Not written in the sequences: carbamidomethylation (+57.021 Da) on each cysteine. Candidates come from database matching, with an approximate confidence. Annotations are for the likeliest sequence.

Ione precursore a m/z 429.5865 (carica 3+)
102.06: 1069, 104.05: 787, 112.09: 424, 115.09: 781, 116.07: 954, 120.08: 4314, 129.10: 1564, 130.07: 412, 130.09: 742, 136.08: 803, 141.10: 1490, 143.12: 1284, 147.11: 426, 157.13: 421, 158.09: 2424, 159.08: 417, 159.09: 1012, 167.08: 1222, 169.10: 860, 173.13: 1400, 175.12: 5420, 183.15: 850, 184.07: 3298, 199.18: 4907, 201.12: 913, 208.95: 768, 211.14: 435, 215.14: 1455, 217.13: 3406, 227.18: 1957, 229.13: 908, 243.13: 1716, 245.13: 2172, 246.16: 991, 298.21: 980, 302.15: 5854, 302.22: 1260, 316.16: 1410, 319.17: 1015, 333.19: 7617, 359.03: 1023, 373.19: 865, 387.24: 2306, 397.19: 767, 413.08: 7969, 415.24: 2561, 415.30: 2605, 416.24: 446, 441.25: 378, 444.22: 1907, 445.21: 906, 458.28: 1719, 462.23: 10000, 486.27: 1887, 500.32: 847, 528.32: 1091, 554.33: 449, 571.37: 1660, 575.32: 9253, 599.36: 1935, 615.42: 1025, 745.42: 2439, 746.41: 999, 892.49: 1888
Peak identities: y1+ +R (175.12), y2+ +A (246.16), y3+ +S (333.19), y4+ +E (462.23), y5+ +L (575.32), y7+ +GI (745.42), y8+ +F (892.49), b2+ +LI (227.18), b3+ +A (298.21), b6+ +PFG (599.36), y1-NH3+ (158.09), y2-NH3+ (229.13), y3-NH3+ (316.16), y4-H2O+ (444.22), y4-NH3+ (445.21), y9-H2O++ (486.27), a2+ (199.18), internal AP-CO (141.10), internal SA (159.08), internal AP (169.10), internal LE-CO (215.14), internal PF-CO (217.13), internal LE (243.13), internal PF (245.13), internal PFG (302.15), internal APFG (373.19), internal PFGIL (528.32), Imm-E (102.06), Imm-R-NH3 (112.09), Imm-F (120.08)
Proposed peptide: LIAPFGILESAR [firm]
Mods: none; Chemical formula: C60H99N15O16; Monoisotopic mass: 1285.7394 Da; Mass error: -1.4 ppm; Matched intensity: 65%; Backbone bonds with an ion: 10 of 11; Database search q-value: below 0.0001; Taxon: Neurospora crassa; Observed mass: 1285.738 Da

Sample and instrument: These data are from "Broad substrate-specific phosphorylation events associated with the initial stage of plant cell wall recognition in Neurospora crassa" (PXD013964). Material from Neurospora crassa was analysed. Sample details: strain: FGSC 2489; genotype: wild type; medium: Vogel's salts, pre-grown on 2% sucrose; treatment: D-galacturonic acid + L-rhamnose; dose: 1 mM each; time: 2 minute. Digestion protease: trypsin. The peptides were measured on Q Exactive.